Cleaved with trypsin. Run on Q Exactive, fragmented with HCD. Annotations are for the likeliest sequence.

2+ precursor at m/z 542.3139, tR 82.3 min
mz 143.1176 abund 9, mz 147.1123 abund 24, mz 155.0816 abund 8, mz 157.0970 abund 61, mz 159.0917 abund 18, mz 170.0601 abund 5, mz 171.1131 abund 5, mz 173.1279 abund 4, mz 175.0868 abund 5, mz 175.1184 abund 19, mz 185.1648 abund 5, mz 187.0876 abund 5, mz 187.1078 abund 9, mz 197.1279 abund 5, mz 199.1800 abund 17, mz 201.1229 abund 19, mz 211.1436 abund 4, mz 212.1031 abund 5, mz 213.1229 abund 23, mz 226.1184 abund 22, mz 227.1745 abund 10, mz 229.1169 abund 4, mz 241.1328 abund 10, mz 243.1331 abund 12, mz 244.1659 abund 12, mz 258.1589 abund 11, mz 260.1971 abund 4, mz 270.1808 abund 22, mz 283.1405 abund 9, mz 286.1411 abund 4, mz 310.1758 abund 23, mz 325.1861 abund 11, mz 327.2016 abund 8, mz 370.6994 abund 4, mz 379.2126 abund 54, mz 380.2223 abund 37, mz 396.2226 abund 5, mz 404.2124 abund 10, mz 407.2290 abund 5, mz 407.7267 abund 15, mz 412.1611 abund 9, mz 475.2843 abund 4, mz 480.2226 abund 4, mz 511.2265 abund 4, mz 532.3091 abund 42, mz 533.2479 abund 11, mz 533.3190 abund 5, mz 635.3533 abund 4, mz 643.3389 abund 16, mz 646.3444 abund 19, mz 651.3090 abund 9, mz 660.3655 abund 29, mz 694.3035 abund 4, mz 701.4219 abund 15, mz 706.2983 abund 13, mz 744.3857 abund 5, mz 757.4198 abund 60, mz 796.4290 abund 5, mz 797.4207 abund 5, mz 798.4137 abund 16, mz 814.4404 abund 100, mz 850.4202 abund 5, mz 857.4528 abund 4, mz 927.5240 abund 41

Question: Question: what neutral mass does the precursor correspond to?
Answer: Take the m/z, subtract 1.00728, multiply what remains by 2, and you get 1082.613 Da.

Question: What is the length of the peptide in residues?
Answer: Residues: 10.

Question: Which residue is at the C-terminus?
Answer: It is lysine (K).

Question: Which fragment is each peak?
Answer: y1 +K (147.1123), y2 +I (260.1971), y4 +NT (475.2843), y5 +G (532.3091), y6 +Q (660.3655), y7 +P (757.4198), y7++ (379.2126), y8 +G (814.4404), y8++ (407.7267), y9 +L (927.5240), b1 +(+43.01)-I (157.0970), b2 +L (270.1808), b3 +G (327.2016), y6-NH3 (643.3389), y7-NH3++ (370.6994), y8-H2O (796.4290), y8-NH3 (797.4207), int. LG-CO (143.1176), int. GP (155.0816), int. LG (171.1131), int. PQ (226.1184), int. GPQ (283.1405), int. LGPQ (396.2226)

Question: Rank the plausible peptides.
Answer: (+43.01)-ILGPQGNTIK
Probability correct: 85%

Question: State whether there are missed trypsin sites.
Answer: None present.

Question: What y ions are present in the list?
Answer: y1, y2, y4, y5, y6, y7, y8 and y9.